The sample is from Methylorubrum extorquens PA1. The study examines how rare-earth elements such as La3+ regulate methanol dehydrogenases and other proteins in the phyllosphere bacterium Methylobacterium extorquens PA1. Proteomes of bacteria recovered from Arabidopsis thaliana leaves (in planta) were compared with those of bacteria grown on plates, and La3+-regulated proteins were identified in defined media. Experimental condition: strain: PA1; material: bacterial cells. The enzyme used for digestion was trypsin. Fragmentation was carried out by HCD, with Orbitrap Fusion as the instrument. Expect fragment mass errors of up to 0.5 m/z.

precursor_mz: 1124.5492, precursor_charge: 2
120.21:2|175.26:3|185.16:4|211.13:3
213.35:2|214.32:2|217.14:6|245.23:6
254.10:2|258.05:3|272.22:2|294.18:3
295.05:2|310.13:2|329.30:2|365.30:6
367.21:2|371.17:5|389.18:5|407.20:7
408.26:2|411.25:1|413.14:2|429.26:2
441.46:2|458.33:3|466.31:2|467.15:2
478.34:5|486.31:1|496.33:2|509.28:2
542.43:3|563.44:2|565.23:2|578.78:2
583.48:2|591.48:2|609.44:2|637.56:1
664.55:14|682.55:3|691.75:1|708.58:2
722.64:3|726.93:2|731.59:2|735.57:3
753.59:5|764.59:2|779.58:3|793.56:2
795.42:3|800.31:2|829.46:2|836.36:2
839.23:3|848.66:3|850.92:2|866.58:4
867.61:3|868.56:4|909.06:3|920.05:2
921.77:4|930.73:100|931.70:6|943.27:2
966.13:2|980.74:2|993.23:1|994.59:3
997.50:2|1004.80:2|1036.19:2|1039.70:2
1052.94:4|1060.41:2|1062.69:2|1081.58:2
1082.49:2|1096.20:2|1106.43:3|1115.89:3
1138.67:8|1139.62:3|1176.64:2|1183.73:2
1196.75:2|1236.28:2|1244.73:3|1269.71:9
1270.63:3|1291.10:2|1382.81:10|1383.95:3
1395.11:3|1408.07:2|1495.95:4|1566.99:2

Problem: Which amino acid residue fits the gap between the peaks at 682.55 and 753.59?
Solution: Measured gap 71.04 versus residue mass 71.04: a match to alanine (A).

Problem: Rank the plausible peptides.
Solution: MLGSPPVAIIMGSQSDWATMR, probability 99%

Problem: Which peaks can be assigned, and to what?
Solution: 175.26 = y1, 407.20 = y3, 478.34 = y4, 779.58 = y6, 994.59 = y8, 1138.67 = y10, 1269.71 = y11, 1495.95 = y13, 930.73 = y17^2+, 245.23 = b2, 682.55 = b7, 753.59 = b8, 735.57 = b8-H2O, 458.33 = a5, 664.55 = y5 or b7-H2O, 1382.81 = y12 or b14, 1115.89 = parent-H2O^2+, 408.26 = y3 13C, 1139.62 = y10 13C, 1270.63 = y11 13C

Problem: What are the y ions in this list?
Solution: y1, y3, y4, y6, y8, y10, y11, y13 and y17.

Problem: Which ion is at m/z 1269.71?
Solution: m/z 1269.71 = y11; the last 11 residues (MGSQSDWATMR), charge 1+.

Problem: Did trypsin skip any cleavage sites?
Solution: It has none.